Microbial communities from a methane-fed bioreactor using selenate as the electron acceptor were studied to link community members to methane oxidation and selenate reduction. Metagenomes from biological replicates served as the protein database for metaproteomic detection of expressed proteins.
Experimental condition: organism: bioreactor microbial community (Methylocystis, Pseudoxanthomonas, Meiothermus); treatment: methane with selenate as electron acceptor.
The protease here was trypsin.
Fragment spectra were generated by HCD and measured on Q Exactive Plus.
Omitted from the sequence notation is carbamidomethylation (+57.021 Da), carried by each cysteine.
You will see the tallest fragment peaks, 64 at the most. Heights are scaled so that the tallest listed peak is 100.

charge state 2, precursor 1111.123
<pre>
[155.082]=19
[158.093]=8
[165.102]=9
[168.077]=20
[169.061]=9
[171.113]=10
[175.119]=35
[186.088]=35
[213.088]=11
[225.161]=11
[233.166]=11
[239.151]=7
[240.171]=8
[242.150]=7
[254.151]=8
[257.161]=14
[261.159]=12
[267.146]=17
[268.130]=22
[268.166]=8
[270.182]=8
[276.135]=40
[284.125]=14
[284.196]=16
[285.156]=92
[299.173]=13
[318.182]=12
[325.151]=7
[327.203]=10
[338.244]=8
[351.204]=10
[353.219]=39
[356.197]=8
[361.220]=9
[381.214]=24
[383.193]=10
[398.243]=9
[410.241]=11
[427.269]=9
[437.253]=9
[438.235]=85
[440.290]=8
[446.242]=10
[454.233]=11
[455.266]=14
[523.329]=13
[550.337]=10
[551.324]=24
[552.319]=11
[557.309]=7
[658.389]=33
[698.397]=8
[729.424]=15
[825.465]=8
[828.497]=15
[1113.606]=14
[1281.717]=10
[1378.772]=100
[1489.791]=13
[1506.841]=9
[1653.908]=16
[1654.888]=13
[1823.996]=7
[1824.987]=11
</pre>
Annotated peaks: 175.119 is y1 +R, 361.220 is y3 +SV, 658.389 is y6 +PSL, 729.424 is y7 +A, 828.497 is y8 +V, 1281.717 is y13, 1378.772 is y14 +P, 1506.841 is y15 +Q, 1653.908 is y16 +F, 1823.996 is y18 +GL, 186.088 is b2 +QG, 285.156 is b3 +V, 398.243 is b4 +I, 455.266 is b5 +G, 1489.791 is y15-NH3, 168.077 is b2-H2O, 169.061 is b2-NH3, 267.146 is b3-H2O, 268.130 is b3-NH3, 381.214 is b4-NH3, 437.253 is b5-H2O, 438.235 is b5-NH3, 550.337 is b6-H2O, 551.324 is b6-NH3, 698.397 is b7-NH3, 825.465 is b8-H2O, 158.093 is a2, 257.161 is a3, 427.269 is a5, 155.082 is int(PG), 171.113 is int(IG), 233.166 is int(LF-CO), 254.151 is int(PGV), 261.159 is int(LF), 268.166 is int(VAP), 270.182 is int(GVI), 276.135 is int(FQ), 284.196 is int(IGL), 318.182 is int(GLF), 327.203 is int(GVIG), 351.204 is int(PGVP), 446.242 is int(GLFQ), 1824.987 is y18 isotope
Candidate peptides:
  QGVIGLFQPGVPGE(+14.02)VAPSLSVR: 0.85
Monoisotopic mass: 2220.2267 Da
Explained intensity: 78%
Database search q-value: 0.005
Stretches of unproven order: Q1-G2, G10-E14, P17-L19, S20-V21